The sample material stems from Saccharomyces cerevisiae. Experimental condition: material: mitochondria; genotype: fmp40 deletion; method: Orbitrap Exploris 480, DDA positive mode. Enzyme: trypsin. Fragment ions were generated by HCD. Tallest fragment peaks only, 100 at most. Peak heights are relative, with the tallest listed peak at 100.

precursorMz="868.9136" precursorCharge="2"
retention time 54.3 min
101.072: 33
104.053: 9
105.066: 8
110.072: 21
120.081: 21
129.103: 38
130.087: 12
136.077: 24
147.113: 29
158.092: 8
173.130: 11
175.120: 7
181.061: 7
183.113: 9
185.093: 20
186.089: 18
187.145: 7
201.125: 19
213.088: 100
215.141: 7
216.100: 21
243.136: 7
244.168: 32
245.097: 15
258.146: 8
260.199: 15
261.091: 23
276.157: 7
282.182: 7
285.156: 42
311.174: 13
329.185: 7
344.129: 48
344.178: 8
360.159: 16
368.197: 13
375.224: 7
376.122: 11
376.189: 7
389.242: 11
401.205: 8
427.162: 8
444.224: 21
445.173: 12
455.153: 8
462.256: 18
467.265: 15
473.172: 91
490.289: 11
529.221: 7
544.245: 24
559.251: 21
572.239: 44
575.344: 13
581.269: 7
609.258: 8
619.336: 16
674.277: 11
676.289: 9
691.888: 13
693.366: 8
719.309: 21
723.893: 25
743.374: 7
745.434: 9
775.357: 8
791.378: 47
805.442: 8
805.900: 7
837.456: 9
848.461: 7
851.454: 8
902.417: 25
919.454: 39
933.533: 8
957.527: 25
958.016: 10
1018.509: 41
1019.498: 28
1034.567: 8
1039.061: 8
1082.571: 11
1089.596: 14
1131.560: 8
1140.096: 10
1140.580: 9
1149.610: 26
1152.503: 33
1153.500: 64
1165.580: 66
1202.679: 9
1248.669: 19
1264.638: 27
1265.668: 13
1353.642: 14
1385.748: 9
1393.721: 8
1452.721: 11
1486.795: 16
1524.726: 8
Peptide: PDMEVFVQGDETLEK, probability 0.99
Modified residues: none | Molecular formula: C75H117N17O28S | Precursor error: +8.7 ppm | Intensity explained: 46% | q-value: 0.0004 | Species: Saccharomyces cerevisiae | Stretches of unproven order: P1-D2, V7-Q8, G9-D10
Identified fragments: 213.088 (b2), 473.172 (b4), 1165.580 (y10), 344.129 (b3), 791.378 (y7), 572.239 (b5), 285.156 (internal VQG), 1018.509 (y9), 129.103 (y1-H2O), 101.072 (Imm-Q), 147.113 (y1), 1264.638 (y11), 902.417 (y8-NH3), 544.245 (a5), 719.309 (b6), 120.081 (Imm-F), 185.093 (a2), 619.336 (y5), 360.159 (internal MEV), 130.087 (y1-NH3), 490.289 (y4), 376.122 (internal DME), 389.242 (y3), 104.053 (Imm-M), 258.146 (y2-H2O), 1524.726 (y13), 276.157 (y2), 376.189 (internal EVF)